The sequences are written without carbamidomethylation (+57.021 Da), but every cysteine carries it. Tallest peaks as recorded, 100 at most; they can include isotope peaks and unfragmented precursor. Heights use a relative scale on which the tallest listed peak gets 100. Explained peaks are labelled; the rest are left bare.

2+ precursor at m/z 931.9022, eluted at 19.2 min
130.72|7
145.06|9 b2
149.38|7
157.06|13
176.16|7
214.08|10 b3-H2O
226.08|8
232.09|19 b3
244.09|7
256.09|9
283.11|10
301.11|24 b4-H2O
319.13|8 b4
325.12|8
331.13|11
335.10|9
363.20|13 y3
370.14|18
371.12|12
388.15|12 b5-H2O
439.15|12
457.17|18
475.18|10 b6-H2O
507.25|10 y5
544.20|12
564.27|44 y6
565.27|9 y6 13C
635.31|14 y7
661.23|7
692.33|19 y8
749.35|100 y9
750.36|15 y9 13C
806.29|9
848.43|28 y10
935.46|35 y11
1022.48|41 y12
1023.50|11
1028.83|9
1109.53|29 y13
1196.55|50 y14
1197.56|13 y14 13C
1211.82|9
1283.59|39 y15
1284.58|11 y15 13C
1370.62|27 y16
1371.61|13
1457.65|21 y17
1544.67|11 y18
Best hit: SGSSSSSSSSSSVGGAGGSSTR, probability 99%
PTMs: none | Formula: C67H115N25O37 | Cleavages seen: 17 of 21 | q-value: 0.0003 | Protein match: Small ribosomal subunit protein uS3 C-terminal domain-containing protein (CHLRE_11g467702v5, A0A2K3D7R0) | Protein positions: 299-320 | Neutral mass: 1861.790 Da | Residues the ladder does not order: S1-G2, G18-S19, S20-R22

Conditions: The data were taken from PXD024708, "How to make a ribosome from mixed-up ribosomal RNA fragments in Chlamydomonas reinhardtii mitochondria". Sample: Chlamydomonas reinhardtii. For digestion, trypsin was used. Instrument of acquisition: Q Exactive.